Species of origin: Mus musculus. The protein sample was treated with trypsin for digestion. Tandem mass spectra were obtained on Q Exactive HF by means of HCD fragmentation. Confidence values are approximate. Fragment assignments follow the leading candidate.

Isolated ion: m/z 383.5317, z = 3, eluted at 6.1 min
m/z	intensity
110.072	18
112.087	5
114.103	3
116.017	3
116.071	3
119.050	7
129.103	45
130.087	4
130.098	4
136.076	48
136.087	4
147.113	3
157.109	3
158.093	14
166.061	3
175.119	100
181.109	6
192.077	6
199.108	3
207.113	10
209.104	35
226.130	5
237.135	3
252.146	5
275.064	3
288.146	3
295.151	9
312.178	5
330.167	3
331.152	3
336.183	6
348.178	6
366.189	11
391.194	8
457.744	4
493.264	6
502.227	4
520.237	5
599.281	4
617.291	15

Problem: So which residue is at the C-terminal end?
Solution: The residue is arginine (R).

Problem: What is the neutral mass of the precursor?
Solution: 1147.573 Da, from (m/z − 1.00728) × 3.

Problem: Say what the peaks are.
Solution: {"y1": 175.119, "imm Y": 136.076, "y1-NH3": 158.093, "a2": 207.113, "y5²⁺": 336.183, "y8²⁺": 493.264, "imm R-NH3": 112.087, "y7²⁺": 457.744, "y1-H2O": 157.109}

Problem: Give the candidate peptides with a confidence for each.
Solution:
* YAKDNPERR (highly likely, 95%)

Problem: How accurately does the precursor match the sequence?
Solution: Error in ppm: -0.1 (calculated m/z 383.5317).